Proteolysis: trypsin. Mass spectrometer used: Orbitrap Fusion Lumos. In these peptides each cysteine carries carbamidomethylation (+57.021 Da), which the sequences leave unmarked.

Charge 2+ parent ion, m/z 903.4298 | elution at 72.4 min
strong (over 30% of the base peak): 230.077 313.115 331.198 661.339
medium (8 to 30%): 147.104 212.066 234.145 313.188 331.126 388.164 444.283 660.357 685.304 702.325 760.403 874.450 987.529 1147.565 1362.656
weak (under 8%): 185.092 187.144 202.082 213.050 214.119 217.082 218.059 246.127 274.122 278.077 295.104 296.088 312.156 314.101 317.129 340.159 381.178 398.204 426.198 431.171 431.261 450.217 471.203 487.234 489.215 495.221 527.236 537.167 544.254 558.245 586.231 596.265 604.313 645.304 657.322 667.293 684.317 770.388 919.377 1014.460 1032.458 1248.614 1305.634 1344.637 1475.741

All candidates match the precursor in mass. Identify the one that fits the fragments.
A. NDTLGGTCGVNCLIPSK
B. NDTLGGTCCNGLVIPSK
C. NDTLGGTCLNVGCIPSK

NDTLGGTCLNVGCIPSK, choice C.

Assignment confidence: 99%
Marked peaks: 185.092 (int(PS)), 202.082 (a2), 212.066 (b2-H2O), 213.050 (b2-NH3), 214.119 (int(NV)), 217.082 (int(DT)), 218.059 (int(GC)), 230.077 (b2), 234.145 (y2), 246.127 (int(CL-CO)), 274.122 (int(CL)), 313.115 (b3-H2O), 313.188 (y3-H2O), 314.101 (b3-NH3), 317.129 (int(VGC)), 331.126 (b3), 331.198 (y3), 388.164 (int(CLN)), 426.198 (b4-H2O), 431.171 (int(NVGC)), 444.283 (y4), 487.234 (int(CLNV)), 489.215 (int(TCLN)), 604.313 (y5), 661.339 (y6), 760.403 (y7), 874.450 (y8), 987.529 (y9), 1147.565 (y10), 1248.614 (y11), 1305.634 (y12), 1344.637 (y13-H2O), 1362.656 (y13), 1475.741 (y14)